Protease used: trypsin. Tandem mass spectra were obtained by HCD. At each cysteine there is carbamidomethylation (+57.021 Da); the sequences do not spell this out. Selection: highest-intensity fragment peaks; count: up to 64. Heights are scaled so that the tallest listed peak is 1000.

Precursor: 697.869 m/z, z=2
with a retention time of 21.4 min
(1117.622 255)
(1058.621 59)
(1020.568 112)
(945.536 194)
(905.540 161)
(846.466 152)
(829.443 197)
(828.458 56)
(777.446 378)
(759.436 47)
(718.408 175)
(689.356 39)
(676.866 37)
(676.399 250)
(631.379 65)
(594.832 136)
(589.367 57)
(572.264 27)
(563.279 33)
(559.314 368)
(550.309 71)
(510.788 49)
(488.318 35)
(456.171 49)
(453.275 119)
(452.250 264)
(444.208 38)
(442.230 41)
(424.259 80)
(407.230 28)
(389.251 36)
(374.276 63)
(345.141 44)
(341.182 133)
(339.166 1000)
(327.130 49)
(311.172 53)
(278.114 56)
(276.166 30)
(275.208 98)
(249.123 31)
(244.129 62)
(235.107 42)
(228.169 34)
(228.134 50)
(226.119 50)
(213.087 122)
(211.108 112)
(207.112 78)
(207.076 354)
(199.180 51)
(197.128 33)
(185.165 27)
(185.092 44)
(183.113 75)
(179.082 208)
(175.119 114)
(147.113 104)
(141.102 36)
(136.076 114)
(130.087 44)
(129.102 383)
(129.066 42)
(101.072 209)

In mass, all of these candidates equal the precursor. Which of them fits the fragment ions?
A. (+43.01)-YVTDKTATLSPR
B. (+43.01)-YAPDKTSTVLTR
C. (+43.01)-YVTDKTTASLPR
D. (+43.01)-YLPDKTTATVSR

(B)
Matched b and y ion counts: 3 for A, 16 for B, 3 for C and 3 for D.

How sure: 99%
Peak labels: 136.076 (Y immonium) | 175.119 (y1) | 179.082 (a1) | 207.076 (b1) | 276.166 (y2) | 278.114 (b2) | 341.182 (int. PDK) | 389.251 (y3) | 442.230 (int. PDKT) | 453.275 (y8^2) | 488.318 (y4) | 510.788 (y9^2) | 550.309 (y10-18^2) | 559.314 (y10^2) | 589.367 (y5) | 594.832 (y11^2) | 676.399 (y6) | 689.356 (p-17^2) | 759.436 (y7-18) | 777.446 (y7) | 905.540 (y8) | 1020.568 (y9) | 1117.622 (y10)